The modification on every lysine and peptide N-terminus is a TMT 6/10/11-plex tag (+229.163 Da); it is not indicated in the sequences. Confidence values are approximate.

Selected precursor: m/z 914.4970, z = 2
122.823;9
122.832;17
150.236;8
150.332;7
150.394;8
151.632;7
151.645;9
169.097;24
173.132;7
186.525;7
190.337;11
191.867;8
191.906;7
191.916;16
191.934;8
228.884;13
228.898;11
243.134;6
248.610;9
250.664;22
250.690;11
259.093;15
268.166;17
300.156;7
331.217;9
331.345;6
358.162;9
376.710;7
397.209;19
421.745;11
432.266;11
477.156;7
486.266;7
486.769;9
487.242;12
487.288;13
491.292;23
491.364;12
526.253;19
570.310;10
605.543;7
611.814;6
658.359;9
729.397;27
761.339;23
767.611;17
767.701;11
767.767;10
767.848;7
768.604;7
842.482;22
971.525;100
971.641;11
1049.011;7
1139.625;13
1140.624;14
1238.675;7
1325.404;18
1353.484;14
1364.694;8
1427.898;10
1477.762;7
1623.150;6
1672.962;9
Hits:
1. TTPEAIEPAVEELLS (99%)
Modified residues: only the fixed ones
Molecular formula: C78[13C]4H135N16[15N]O29
Theoretical neutral mass: 1826.9716 Da
Error: +4.3 ppm
Intensity explained: 35%
Protein: Glutathione peroxidase (CYJ91_04915, A0A0E3CPV1)
Protein's organism: Lacticaseibacillus rhamnosus
Measured neutral mass: 1826.979 Da
Stretches of unproven order: P3-E4, P8-A9, E11-S15
Explained peaks: 268.166: int PAV, 300.156: int AVE, 331.217: b1, 358.162: int VEE, 397.209: int EPAV, 432.266: b2, 526.253: int PAVEE, 658.359: b4, 729.397: b5, 842.482: b6, 971.525: b7, 1139.625: b9, 1140.624: b9 iso1, 1238.675: b10

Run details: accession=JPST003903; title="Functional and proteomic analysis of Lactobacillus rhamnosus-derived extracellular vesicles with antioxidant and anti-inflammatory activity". Species sampled: Lacticaseibacillus rhamnosus. The sample: strain: BS-Pro-8 (KCTC 15876BP); material: bacterial vesicles (extracellular vesicles and cell-derived vesicles, pooled); method: TMT 6-plex, nano-LC C18, Orbitrap Exploris 480; tmt channels: extracellular vesicles and cell-derived vesicles. enzyme=trypsin. Fragmentation by HCD.